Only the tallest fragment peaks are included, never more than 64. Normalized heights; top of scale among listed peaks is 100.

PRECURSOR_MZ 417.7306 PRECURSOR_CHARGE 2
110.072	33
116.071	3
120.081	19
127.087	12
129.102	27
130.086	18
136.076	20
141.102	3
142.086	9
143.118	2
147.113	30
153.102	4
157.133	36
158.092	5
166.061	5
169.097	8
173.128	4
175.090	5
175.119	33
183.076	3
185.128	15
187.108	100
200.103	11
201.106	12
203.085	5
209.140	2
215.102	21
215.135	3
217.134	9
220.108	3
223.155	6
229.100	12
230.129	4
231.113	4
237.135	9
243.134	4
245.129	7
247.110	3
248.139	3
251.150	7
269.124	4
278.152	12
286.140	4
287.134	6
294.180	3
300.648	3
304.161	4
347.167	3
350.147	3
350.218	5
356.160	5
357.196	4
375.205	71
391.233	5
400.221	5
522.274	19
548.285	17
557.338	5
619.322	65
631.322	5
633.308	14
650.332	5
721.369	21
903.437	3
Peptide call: LAQFPMK
Confidence: secure, 99%
Intensity explained: 36%; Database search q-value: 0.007; From protein: SFRICE_001955 (LOC118275488, A0A2H1VRJ0); Protein positions: 19-25; Neutral mass: 833.447 Da; Stretches of unproven order: none
Ion assignments:
y1 +K	147.113
y2 +M	278.152
y3 +P	375.205
y4 +F	522.274
y5 +Q	650.332
y6 +A	721.369
b2 +LA	185.128
y1-H2O	129.102
y1-NH3	130.086
y3-H2O	357.196
y5-NH3	633.308
a2	157.133
F immonium	120.081

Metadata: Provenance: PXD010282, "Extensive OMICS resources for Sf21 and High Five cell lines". Organisms in this study: Spodoptera frugiperda and Trichoplusia ni. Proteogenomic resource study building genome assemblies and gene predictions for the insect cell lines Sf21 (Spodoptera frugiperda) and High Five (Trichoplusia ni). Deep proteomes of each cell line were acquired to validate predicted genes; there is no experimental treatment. Sample details: strain: Sf21; material: cells; extract: tryptic peptides, high pH reversed-phase prefractionated; method: MaxQuant Andromeda peak list, HCD FTMS. Protein digestion was performed with trypsin. Note that fragments of known charge are reported as if singly charged.